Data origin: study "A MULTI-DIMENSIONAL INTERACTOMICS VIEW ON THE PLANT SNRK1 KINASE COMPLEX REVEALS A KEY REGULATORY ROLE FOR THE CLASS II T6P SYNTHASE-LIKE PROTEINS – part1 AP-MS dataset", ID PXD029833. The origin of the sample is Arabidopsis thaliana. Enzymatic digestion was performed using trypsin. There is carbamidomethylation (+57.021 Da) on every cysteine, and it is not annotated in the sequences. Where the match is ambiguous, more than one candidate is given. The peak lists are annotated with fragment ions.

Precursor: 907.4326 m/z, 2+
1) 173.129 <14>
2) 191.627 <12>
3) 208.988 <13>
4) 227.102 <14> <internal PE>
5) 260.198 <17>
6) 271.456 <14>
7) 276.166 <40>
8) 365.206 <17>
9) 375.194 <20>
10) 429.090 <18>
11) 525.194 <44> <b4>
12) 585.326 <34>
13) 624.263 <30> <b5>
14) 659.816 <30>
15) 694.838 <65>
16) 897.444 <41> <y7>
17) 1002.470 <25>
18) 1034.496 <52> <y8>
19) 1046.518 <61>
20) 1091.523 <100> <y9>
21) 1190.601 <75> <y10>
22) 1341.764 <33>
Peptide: FDFDVVGHYSRPEVF, probability 0.90
Chemical formula: C86H116N20O24
Calculated monoisotopic mass: 1812.8471 Da
Error: +1.9 ppm
Intensity explained: 46%
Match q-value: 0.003
Measured neutral mass: 1812.851 Da
Specificity: one end was not made by the enzyme
Order not shown by the fragments: F1-D4, Y9-F15